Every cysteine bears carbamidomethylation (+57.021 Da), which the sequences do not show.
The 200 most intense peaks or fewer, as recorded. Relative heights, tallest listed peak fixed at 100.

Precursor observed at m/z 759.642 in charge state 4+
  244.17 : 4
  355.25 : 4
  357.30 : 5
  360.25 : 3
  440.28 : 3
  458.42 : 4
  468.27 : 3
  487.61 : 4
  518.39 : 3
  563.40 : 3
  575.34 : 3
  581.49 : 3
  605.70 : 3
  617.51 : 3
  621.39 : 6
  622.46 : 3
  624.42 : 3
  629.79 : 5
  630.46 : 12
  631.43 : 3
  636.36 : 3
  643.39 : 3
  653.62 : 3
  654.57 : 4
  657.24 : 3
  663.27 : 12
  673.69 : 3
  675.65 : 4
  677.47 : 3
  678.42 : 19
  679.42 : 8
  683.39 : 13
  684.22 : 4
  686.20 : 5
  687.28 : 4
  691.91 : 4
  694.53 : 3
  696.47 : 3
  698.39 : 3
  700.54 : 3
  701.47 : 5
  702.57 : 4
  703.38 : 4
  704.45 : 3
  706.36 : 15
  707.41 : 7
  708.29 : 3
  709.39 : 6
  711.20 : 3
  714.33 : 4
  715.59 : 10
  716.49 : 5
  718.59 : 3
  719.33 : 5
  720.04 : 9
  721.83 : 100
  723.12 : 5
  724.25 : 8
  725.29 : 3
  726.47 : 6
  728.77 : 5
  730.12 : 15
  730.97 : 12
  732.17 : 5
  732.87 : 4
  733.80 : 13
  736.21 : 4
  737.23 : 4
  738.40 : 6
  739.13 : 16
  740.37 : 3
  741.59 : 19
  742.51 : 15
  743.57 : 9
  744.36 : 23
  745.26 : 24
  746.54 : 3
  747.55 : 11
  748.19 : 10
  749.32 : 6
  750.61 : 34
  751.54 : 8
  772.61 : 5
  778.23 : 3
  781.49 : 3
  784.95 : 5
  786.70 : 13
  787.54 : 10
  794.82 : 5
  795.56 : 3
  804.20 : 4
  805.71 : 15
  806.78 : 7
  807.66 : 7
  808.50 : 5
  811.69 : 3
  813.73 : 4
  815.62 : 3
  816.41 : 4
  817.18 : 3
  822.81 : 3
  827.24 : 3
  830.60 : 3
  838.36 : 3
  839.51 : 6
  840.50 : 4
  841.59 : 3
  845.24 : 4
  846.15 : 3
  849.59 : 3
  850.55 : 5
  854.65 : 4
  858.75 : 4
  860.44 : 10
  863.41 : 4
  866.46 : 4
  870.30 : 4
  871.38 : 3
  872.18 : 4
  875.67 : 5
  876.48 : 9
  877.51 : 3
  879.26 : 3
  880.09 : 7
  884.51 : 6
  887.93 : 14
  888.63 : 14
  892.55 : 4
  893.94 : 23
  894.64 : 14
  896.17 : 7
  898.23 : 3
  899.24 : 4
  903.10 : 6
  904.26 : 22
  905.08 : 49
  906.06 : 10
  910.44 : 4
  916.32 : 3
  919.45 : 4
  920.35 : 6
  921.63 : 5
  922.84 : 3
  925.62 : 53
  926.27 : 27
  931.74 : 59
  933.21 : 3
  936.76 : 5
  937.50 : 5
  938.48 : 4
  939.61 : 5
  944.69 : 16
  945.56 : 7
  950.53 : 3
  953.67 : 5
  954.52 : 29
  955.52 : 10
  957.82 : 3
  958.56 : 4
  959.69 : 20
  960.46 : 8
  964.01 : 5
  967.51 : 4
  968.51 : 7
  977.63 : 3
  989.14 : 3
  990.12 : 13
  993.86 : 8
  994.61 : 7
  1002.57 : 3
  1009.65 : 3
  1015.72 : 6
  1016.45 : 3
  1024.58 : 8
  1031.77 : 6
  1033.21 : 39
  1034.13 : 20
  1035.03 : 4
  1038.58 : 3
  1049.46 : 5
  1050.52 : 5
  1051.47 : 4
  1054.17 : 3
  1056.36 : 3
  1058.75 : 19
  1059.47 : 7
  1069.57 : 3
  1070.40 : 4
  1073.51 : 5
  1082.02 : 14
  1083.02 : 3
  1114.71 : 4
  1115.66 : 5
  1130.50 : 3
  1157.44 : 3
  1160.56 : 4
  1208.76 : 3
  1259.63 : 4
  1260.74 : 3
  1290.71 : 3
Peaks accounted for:
- y2, 244.17
- y3, 357.30
- y5, 621.39
- y5 M+1, 622.46
- b18(3+), 663.27
- y6, 678.42
- y6 M+1, 679.42
- b19(3+), 706.36
- b7, 839.51
- y15(2+) or b23(3+), 860.44
- b24(3+), 893.94
- b25(3+), 931.74
- b17(2+), 944.69
- b19(2+), 1058.75
Hits: {"YQSHLPLTAPHANLSQEVELEGYTIPK": 0.99}
Mods: none
Formula: C137H211N35O43
Matched intensity: 13%
Backbone bonds with an ion: 8 of 26
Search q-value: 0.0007
Stretches of unproven order: Y1-L7, T8-E17, L20-E21, Y23-T24, P26-K27

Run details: Sample: Magallana gigas. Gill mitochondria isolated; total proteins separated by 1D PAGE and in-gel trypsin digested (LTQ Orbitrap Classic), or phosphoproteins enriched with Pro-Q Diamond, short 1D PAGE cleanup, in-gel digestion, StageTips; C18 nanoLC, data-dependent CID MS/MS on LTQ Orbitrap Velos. Experimental condition: material: gill mitochondria; extract: phosphoprotein-enriched mitochondrial proteins. The peptides result from digestion with trypsin. The fragment scans are low resolution (about ±0.5 m/z).